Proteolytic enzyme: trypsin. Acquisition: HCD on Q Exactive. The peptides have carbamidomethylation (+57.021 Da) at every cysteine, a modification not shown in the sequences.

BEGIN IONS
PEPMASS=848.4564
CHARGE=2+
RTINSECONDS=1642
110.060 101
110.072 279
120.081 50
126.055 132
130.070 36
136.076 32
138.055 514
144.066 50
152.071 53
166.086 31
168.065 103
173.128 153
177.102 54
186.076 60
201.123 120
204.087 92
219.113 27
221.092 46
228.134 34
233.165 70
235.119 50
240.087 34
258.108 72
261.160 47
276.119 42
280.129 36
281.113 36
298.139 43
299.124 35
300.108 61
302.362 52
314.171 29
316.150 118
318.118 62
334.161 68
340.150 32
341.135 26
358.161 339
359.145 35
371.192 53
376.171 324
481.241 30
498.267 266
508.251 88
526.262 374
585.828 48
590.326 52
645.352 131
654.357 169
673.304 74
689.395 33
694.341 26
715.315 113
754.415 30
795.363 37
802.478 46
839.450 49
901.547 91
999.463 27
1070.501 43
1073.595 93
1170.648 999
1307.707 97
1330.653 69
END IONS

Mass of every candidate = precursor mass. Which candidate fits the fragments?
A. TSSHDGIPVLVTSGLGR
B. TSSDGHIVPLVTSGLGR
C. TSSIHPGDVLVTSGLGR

Answer: C (TSSIHPGDVLVTSGLGR). The b and y ion matches total 7 for A, 5 for B and 13 for C.

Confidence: 0.99
Peak identities:
| m/z | ion |
|---|---|
| 110.072 | Imm-H |
| 173.128 | internal SI-CO |
| 201.123 | internal SI |
| 228.134 | internal GLG |
| 235.119 | internal HP |
| 258.108 | b3-H2O |
| 276.119 | b3 |
| 371.192 | b4-H2O |
| 498.267 | a5 |
| 508.251 | b5-H2O |
| 526.262 | b5 |
| 585.828 | y12²⁺ |
| 590.326 | y6 |
| 645.352 | y13-H2O²⁺ |
| 654.357 | y13²⁺ |
| 689.395 | y7 |
| 754.415 | y15²⁺ |
| 795.363 | b8 |
| 802.478 | y8 |
| 839.450 | prec-H2O²⁺ |
| 901.547 | y9 |
| 1073.595 | y11 |
| 1170.648 | y12 |
| 1307.707 | y13 |